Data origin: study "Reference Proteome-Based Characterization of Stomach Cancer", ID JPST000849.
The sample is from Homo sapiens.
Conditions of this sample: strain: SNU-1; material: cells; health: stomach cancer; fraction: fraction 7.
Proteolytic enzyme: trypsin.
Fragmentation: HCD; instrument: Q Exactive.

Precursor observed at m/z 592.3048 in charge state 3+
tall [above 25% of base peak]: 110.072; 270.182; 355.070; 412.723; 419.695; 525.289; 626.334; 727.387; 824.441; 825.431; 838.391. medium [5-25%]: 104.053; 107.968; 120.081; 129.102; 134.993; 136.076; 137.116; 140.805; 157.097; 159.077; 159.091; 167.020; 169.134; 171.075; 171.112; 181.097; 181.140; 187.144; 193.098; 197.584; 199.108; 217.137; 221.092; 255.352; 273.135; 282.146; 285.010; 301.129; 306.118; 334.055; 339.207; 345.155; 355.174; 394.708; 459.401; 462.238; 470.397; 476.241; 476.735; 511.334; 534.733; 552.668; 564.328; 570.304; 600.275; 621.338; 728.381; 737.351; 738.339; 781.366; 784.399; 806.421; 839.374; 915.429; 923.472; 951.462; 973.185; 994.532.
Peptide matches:
1. LTHYHEGLPTTWGTR(+6.02) (prob. 99%)
Modifications: a heavy SILAC label on R15 | Elemental formula: C74[13C]6H117N23O23 | Monoisotopic mass: 1773.8894 Da | Precursor error: +1.8 ppm | Matched intensity: 54% | Backbone bonds with an ion: 8 of 14 | Protein match: Multifunctional procollagen lysine hydroxylase and glycosyltransferase LH3 (PLOD3, O60568)
Peak identities:
110.072  immonium H
136.076  immonium Y
159.077  GT internal
159.091  immonium W
171.112  GL internal
181.097  PT-H2O internal
181.140  y1
187.144  a2
199.108  PT internal
273.135  HY-CO internal
301.129  HY internal
339.207  y3
345.155  TWG internal
412.723  y7²⁺
419.695  b7²⁺
476.241  b8²⁺
525.289  y4
626.334  y5
727.387  y6
781.366  b6
806.421  y7-H2O
824.441  y7
838.391  b7
923.472  a8
951.462  b8
994.532  y9